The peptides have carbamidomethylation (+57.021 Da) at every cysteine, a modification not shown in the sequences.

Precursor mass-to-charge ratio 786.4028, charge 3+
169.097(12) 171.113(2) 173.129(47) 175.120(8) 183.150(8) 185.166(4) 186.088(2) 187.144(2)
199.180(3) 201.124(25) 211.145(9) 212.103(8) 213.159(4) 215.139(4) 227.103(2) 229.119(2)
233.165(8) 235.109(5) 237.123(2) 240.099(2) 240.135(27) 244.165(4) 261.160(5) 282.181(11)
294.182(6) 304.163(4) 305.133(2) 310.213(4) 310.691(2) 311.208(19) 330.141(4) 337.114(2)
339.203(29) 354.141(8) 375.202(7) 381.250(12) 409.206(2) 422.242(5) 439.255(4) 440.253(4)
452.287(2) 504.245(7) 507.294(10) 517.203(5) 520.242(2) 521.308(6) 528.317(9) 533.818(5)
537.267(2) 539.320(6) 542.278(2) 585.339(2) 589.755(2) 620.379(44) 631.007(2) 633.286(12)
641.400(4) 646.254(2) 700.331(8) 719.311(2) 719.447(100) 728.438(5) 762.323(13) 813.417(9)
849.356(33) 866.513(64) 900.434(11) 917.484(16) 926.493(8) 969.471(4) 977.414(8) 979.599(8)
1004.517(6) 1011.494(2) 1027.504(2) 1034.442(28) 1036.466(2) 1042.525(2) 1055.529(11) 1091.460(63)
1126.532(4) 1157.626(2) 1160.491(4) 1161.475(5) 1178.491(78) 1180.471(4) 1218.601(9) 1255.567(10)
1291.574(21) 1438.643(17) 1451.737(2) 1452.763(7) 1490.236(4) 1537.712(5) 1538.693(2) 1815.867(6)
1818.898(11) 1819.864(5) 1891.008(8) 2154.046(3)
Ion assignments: 173.129 is a2; 175.120 is y1; 201.124 is b2; 240.135 is PAA internal; 282.181 is PAI internal; 304.163 is y2; 330.141 is SGGQ internal; 339.203 is VPAA internal; 375.202 is y3; 381.250 is VPAI internal; 422.242 is b5-H2O; 440.253 is b5; 504.245 is y4; 507.294 is PAAVPA internal; 521.308 is b6-H2O; 528.317 is PAIVF internal; 539.320 is b6; 589.755 is y11++; 633.286 is y5; 641.400 is PAIVFL internal; 762.323 is y6; 849.356 is y7; 977.414 is y8; 1034.442 is y9; 1091.460 is y10; 1160.491 is y11-H2O; 1161.475 is y11-NH3; 1178.491 is y11; 1291.574 is y12; 1438.643 is y13; 1537.712 is y14; 1818.898 is y17
Peptide candidates: {"TVPAAVPAIVFLSGGQSEEEAT(fo)R": "strong, 90%"}
Calculated mass: 2356.1911 Da | Mass error: -1.9 ppm | Share of listed intensity explained: 50% | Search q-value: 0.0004

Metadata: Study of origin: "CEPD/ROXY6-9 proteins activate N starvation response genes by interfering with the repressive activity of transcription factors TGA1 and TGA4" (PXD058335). The sample is from Arabidopsis thaliana. The sample: strain: Col-0; material: root; treatment: biotin 150 µM, 1 h; extract: streptavidin pull-down of biotinylated proteins. Proteins were proteolysed with trypsin. Spectrometer: Q Exactive HF. Where isotope peaks gave a fragment's charge, it was converted to its singly charged m/z.